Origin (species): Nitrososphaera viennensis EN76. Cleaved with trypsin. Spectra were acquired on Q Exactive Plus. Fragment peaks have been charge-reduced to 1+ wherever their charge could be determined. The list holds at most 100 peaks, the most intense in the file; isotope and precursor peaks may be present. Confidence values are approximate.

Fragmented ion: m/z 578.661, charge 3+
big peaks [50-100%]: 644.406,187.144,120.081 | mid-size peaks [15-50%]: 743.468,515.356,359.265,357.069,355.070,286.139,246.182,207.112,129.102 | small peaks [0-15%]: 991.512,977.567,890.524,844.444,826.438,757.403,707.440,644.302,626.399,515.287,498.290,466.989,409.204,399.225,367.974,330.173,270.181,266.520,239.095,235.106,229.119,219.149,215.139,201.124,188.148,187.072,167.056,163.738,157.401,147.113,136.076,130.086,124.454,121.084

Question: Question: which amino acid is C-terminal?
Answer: Lysine, K.

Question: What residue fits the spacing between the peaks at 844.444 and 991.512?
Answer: Between the peaks lies a gap of 147.068, matching phenylalanine (F), for which the residue mass is 147.068.

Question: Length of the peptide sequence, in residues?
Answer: 16 residues.

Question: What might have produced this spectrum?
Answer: TIDKGEISFVEGVLVK (confidence 99%)

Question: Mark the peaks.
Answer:
* 120.081 = imm F
* 121.084 = imm F 13C
* 129.102 = y(1)-18
* 130.086 = y(1)-17
* 147.113 = y(1)
* 187.072 = GE internal
* 187.144 = a(2)
* 188.148 = a(2) 13C
* 201.124 = IS internal
* 207.112 = SF-28 internal
* 215.139 = b(2)
* 229.119 = ID internal
* 235.106 = SF internal
* 246.182 = y(2)
* 270.181 = GVL internal
* 286.139 = VEG internal
* 359.265 = y(3)
* 399.225 = EGVL internal
* 515.287 = b(5)
* 515.356 = y(5)
* 743.468 = y(7)
* 757.403 = b(7)
* 826.438 = b(8)-18
* 844.444 = b(8)
* 977.567 = y(9)
* 991.512 = b(9)

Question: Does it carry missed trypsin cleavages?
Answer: Count: 1. Location: after K4.

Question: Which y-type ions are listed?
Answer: y1, y2, y3, y5, y7 and y9.